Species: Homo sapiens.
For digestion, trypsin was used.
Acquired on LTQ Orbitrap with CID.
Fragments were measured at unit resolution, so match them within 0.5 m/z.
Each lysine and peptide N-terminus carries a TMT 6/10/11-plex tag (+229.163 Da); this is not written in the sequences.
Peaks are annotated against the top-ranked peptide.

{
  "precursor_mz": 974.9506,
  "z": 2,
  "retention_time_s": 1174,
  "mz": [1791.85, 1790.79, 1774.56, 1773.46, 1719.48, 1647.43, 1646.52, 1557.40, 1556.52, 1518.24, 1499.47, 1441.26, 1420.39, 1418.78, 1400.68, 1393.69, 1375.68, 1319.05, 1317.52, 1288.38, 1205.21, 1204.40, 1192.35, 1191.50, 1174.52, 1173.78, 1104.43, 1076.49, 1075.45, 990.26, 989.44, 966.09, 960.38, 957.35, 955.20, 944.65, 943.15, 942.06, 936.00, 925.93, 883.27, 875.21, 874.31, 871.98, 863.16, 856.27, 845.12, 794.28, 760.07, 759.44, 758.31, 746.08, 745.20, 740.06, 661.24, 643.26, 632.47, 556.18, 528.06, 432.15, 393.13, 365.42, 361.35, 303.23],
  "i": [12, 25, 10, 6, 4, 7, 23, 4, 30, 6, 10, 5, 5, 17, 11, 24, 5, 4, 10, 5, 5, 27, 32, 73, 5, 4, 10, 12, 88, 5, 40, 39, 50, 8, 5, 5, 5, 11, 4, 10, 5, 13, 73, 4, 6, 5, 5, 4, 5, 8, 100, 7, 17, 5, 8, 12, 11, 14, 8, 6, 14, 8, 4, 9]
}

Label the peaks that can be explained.
303.23 y2; 432.15 y3; 632.47 y5; 745.20 y6; 874.31 y7; 989.44 y8; 1104.43 y9; 1191.50 y10; 1393.69 y12; 1556.52 y13; 393.13 b1; 556.18 b2; 643.26 b3; 758.31 b4; 845.12 b5; 960.38 b6; 1075.45 b7; 1204.40 b8; 1317.52 b9; 1418.78 b10; 1646.52 b12; 1774.56 b13; 856.27 y7-H2O; 1174.52 y10-NH3; 1288.38 y11-H2O; 1375.68 y12-H2O; 1400.68 b10-H2O; 1499.47 b11-H2O; 528.06 a2; 966.09 p-H2O++; 746.08 y6 M+1; 759.44 b4 M+1; 875.21 y7 M+1; 990.26 y8 M+1; 1076.49 b7 M+1; 1192.35 y10 M+1; 1205.21 b8 M+1; 1557.40 y13 M+1; 1647.43 b12 M+1

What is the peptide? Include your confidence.
YYSDSDDELTVEQR, probability 99%

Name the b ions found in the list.
b1, b2, b3, b4, b5, b6, b7, b8, b9, b10, b12 and b13.

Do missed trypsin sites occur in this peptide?
Count: 0.